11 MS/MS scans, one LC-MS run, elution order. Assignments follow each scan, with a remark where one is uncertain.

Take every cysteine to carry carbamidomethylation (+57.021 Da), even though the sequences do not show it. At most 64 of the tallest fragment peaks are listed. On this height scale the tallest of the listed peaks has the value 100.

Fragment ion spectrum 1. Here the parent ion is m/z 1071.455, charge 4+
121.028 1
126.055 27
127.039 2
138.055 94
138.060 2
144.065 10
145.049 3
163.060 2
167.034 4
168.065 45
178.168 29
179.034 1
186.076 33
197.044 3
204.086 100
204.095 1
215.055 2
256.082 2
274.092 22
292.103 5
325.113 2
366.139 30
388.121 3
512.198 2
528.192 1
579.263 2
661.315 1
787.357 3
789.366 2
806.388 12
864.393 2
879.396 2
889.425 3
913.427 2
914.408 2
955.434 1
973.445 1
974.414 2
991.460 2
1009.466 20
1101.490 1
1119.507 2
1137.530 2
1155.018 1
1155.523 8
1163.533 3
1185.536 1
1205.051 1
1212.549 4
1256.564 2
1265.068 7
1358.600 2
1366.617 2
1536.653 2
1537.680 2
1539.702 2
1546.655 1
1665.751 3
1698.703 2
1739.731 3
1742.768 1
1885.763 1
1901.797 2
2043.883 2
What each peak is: {"661.315": "y6", "789.366": "y7 +Q", "1256.564": "y11", "1539.702": "y14 +PVS", "787.357": "b7", "1185.536": "b11", "1537.680": "b14 +SHQ", "1665.751": "b15 +Q", "138.055": "HexNAc fragment", "144.065": "HexNAc fragment", "168.065": "HexNAc-2H2O", "186.076": "HexNAc-H2O", "204.086": "HexNAc", "366.139": "HexHexNAc", "512.198": "HexHexNAcFuc", "528.192": "Hex2HexNAc", "1163.533": "Y0^2", "1265.068": "Y1^2", "1366.617": "Y2^2"}
Call: GKESQEQPVSDSHQQPNESSK, glycosylated (about 1956 Da of glycan, composition uncertain), taking the precursor as the M+1 isotope peak
Est. probability: 0.90
Not ruled out: none
Observed mass: 4281.791 Da

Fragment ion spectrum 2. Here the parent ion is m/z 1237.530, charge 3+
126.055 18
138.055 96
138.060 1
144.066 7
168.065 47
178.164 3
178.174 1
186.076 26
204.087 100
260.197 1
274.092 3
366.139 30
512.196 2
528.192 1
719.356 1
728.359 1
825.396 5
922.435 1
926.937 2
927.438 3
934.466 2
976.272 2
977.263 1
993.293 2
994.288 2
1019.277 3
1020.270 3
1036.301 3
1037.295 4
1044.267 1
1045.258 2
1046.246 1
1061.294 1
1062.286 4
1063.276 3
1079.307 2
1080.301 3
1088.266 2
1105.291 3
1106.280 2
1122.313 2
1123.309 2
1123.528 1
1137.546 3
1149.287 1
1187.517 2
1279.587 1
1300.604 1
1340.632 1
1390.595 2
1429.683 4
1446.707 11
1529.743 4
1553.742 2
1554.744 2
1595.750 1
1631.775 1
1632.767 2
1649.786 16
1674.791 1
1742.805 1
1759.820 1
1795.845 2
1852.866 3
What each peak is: {"260.197": "y2 +LK", "719.356": "y6", "728.359": "b6", "1187.517": "b10", "1300.604": "b11 +L", "138.055": "HexNAc fragment", "144.066": "HexNAc fragment", "168.065": "HexNAc-2H2O", "186.076": "HexNAc-H2O", "204.087": "HexNAc", "366.139": "HexHexNAc", "512.196": "HexHexNAcFuc", "528.192": "Hex2HexNAc", "825.396": "Y1^2", "926.937": "Y2^2", "1446.707": "Y0", "1649.786": "Y1", "1795.845": "Y1+Fuc", "1852.866": "Y2", "927.438": "Y2^2 M+1"}
Call: NQKDEINETDLK carrying about 2264 Da of N-glycan of unsettled composition
Est. probability: 0.90
Not ruled out: none
Observed mass: 3709.568 Da

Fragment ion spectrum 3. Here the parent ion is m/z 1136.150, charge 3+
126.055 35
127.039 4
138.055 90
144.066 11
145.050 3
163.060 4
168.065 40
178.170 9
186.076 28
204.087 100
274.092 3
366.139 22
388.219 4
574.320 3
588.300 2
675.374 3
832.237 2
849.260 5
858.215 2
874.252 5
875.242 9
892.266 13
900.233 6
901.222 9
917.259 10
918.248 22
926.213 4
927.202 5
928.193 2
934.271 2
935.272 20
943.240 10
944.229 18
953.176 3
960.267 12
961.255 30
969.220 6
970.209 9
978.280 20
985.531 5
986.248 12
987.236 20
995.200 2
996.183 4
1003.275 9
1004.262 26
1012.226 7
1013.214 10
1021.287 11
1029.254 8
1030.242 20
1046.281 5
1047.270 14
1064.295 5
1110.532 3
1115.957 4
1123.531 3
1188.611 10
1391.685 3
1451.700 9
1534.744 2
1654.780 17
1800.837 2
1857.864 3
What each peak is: {"388.219": "y4", "574.320": "y6 +SV", "675.374": "y7 +T", "985.531": "y10 +PNV", "138.055": "HexNAc fragment", "144.066": "HexNAc fragment", "168.065": "HexNAc-2H2O", "186.076": "HexNAc-H2O", "204.087": "HexNAc", "274.092": "NeuAc-H2O", "366.139": "HexHexNAc", "1451.700": "Y0", "1654.780": "Y1", "1857.864": "Y2"}
Call: YTSDPNVTSVGPSK with an N-glycan of about 1955 Da, composition not settled
Est. probability: 0.90
Not ruled out: none
Observed mass: 3405.428 Da

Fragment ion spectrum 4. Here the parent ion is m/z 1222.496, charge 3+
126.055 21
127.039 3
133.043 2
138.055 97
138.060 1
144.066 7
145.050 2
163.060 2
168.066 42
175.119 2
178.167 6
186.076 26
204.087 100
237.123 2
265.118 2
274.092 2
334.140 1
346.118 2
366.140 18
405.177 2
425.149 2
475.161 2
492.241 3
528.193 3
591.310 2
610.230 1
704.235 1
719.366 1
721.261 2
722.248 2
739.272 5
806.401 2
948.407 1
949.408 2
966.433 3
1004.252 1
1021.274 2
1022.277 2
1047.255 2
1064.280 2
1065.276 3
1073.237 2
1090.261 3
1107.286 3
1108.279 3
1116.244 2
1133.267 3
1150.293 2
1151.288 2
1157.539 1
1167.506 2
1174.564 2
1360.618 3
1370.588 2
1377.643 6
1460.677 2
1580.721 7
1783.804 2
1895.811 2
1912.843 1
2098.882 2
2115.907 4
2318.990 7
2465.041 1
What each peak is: {"175.119": "y1 +R", "1174.564": "y10", "265.118": "b2 +TY", "425.149": "b3 +C", "610.230": "b5 +AN", "739.272": "b6 +E", "949.408": "b8 +PL", "1157.539": "y10-NH3", "721.261": "b6-H2O", "722.248": "b6-NH3", "237.123": "a2", "138.055": "HexNAc fragment", "144.066": "HexNAc fragment", "168.066": "HexNAc-2H2O", "186.076": "HexNAc-H2O", "204.087": "HexNAc", "366.140": "HexHexNAc", "528.193": "Hex2HexNAc", "1912.843": "Y0", "2115.907": "Y1", "2318.990": "Y2", "2465.041": "Y2+Fuc", "346.118": "int. CAN", "475.161": "int. CANE", "133.043": "C(cam) immonium"}
Call: TYCANEPLSNCSQVNR with an N-glycan of about 1753 Da, composition not settled
Est. probability: 0.90
Not ruled out: none
Observed mass: 3664.466 Da

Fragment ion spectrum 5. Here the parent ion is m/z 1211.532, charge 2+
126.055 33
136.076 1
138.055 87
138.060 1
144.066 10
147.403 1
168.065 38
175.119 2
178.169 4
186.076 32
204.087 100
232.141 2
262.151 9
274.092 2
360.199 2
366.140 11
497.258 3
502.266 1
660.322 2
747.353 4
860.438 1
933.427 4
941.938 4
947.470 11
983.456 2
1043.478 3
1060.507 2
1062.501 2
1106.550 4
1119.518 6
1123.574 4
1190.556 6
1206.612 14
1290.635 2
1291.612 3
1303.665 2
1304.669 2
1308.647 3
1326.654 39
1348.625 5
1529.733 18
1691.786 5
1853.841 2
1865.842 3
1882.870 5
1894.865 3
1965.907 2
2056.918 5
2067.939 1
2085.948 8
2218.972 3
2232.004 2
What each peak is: {"175.119": "y1 +R", "262.151": "y2 +S", "502.266": "b5-H2O", "138.055": "HexNAc fragment", "144.066": "HexNAc fragment", "168.065": "HexNAc-2H2O", "186.076": "HexNAc-H2O", "204.087": "HexNAc", "366.140": "HexHexNAc", "1123.574": "Y0", "1326.654": "Y1", "1529.733": "Y2", "1691.786": "Y3", "1853.841": "Y4", "136.076": "Y immonium"}
Call: LAYATIN(HexNAc4Hex3)DSR
Est. probability: 0.90
Not ruled out: none
Observed mass: 2421.049 Da; Order taken from the database: L1-D8

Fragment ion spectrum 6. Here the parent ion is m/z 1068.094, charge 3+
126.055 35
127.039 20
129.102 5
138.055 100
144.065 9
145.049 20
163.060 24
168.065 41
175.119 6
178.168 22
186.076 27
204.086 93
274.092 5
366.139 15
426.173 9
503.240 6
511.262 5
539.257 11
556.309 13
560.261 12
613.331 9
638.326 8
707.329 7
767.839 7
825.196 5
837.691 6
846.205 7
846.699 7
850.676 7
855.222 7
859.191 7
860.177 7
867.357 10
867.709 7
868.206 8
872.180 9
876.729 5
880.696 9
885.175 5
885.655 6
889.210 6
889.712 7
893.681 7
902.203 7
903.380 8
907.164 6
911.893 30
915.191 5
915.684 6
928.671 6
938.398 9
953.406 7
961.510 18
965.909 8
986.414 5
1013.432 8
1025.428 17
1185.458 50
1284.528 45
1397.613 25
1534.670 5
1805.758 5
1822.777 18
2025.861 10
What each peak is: {"175.119": "y1 +R", "503.240": "y4 +PCA", "560.261": "y5 +G", "707.329": "y6 +F", "867.357": "y7 +C", "938.398": "y8 +A", "1025.428": "y9 +S", "1185.458": "y10 +C", "1284.528": "y11 +V", "1397.613": "y12 +L", "1534.670": "y13 +H", "767.839": "y13^2", "426.173": "b4", "539.257": "b5 +L", "638.326": "b6 +V", "511.262": "a5", "138.055": "HexNAc fragment", "144.065": "HexNAc fragment", "168.065": "HexNAc-2H2O", "186.076": "HexNAc-H2O", "204.086": "HexNAc", "366.139": "HexHexNAc", "911.893": "Y0^2", "1013.432": "Y1^2", "1822.777": "Y0", "2025.861": "Y1"}
Call: N(HexNAc2Hex6)SSHLVCSACFGPCAR as its M+1 isotope
Est. probability: 0.90
Not ruled out: none
Protein: Protein disulfide isomerase Creld1 (Creld1, Q91XD7); Observed mass: 3201.260 Da (M+1 peak); Order taken from the database: N1-S3, P13-A15

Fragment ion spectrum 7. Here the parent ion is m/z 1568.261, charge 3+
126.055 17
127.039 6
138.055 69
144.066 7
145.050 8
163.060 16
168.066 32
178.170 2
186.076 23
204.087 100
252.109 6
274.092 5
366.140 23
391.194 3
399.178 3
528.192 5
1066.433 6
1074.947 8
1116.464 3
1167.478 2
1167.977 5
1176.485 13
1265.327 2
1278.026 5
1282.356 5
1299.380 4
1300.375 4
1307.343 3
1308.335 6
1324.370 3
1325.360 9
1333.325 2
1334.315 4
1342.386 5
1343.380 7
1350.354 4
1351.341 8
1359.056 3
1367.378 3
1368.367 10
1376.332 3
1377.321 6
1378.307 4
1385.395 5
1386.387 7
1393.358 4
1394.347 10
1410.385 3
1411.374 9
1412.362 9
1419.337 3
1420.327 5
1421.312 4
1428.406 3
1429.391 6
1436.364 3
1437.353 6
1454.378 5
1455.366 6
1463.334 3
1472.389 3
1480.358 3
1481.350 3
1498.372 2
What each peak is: {"391.194": "y3 +SER", "252.109": "b2 +NH", "399.178": "b3 +F", "138.055": "HexNAc fragment", "144.066": "HexNAc fragment", "168.066": "HexNAc-2H2O", "186.076": "HexNAc-H2O", "204.087": "HexNAc", "274.092": "NeuAc-H2O", "366.140": "HexHexNAc", "528.192": "Hex2HexNAc", "1074.947": "Y1^2", "1176.485": "Y2^2"}
Call: NHFNANCSFWNYSER with an N-glycan of about 2757 Da, composition not settled
Est. probability: 0.90
Not ruled out: none
Observed mass: 4701.761 Da

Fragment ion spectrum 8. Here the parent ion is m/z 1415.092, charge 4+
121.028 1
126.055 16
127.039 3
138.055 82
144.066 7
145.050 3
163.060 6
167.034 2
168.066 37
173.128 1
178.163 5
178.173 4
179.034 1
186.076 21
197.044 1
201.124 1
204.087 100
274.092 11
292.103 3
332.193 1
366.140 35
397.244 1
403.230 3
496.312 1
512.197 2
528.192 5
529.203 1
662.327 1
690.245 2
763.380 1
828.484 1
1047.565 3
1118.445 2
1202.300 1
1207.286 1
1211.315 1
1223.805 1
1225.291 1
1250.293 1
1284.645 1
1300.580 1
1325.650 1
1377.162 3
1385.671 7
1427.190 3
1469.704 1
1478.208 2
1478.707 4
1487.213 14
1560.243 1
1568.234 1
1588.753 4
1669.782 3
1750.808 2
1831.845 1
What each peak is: {"332.193": "y3 +ANK", "403.230": "y4 +A", "662.327": "y6 +CV", "763.380": "y7 +T", "201.124": "b2 +SI", "828.484": "b8", "397.244": "b4-H2O", "496.312": "b5-H2O", "173.128": "a2", "138.055": "HexNAc fragment", "144.066": "HexNAc fragment", "168.066": "HexNAc-2H2O", "186.076": "HexNAc-H2O", "204.087": "HexNAc", "274.092": "NeuAc-H2O", "292.103": "NeuAc", "366.140": "HexHexNAc", "512.197": "HexHexNAcFuc", "528.192": "Hex2HexNAc", "1385.671": "Y1^2", "1487.213": "Y2^2", "1560.243": "Y2+Fuc^2", "1568.234": "Y3^2"}
Call: SILTVTNVTQEHFGNYTCVAANK with an N-glycan of about 3090 Da, composition not settled
Est. probability: 0.90
Not ruled out: none
Observed mass: 5656.339 Da

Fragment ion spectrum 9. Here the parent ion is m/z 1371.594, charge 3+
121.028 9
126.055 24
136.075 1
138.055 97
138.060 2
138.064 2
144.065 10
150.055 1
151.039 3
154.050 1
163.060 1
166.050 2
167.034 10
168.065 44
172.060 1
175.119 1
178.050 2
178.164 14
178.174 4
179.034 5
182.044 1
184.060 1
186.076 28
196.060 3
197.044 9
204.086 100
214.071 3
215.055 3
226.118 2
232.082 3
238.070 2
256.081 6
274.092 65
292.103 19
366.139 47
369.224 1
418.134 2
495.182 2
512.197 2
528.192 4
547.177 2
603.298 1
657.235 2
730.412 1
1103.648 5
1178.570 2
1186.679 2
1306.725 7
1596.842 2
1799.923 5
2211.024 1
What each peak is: none made
Call: no peptide assigned
Observed mass: 4111.760 Da

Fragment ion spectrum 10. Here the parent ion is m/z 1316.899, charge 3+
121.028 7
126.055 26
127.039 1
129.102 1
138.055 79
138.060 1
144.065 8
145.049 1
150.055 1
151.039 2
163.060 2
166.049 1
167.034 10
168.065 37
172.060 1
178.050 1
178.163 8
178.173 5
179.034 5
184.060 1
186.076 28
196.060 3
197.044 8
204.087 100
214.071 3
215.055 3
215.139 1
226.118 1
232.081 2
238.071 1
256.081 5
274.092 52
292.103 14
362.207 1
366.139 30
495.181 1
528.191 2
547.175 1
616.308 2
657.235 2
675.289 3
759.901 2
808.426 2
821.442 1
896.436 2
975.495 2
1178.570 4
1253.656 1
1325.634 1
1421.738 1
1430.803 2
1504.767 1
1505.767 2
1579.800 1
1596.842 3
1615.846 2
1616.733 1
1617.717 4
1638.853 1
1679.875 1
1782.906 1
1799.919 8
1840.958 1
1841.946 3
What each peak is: {"975.495": "y9", "215.139": "b2 +TL", "362.207": "b3 +F", "129.102": "y1-H2O", "138.055": "HexNAc fragment", "144.065": "HexNAc fragment", "168.065": "HexNAc-2H2O", "186.076": "HexNAc-H2O", "204.087": "HexNAc", "274.092": "NeuAc-H2O", "292.103": "NeuAc", "366.139": "HexHexNAc", "528.191": "Hex2HexNAc", "657.235": "HexHexNAcNeuAc", "1596.842": "Y0", "1799.919": "Y1"}
Call: TLFLFPNQTGFPSK, glycosylated (about 2352 Da of glycan, composition uncertain)
Est. probability: 0.90
Not ruled out: none
Observed mass: 3947.675 Da

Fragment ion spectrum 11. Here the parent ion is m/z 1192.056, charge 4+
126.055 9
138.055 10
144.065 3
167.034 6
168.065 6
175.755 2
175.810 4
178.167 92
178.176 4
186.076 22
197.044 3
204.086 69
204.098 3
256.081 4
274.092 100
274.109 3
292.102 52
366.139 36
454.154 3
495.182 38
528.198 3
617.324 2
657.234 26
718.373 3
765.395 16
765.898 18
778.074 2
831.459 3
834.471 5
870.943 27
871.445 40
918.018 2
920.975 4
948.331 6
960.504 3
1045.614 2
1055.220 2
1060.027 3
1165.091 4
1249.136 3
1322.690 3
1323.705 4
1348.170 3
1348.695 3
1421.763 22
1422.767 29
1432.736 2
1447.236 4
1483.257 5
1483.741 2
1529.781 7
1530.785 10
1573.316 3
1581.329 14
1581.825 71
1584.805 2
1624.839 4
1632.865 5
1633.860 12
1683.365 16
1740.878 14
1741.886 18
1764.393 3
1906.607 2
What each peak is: none made
Call: no reliable match
Observed mass: 4764.195 Da

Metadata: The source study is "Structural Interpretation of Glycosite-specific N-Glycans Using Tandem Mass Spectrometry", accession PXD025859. Peptides were generated by digestion with trypsin. Mass spectrometer Orbitrap Fusion Lumos, fragmentation HCD.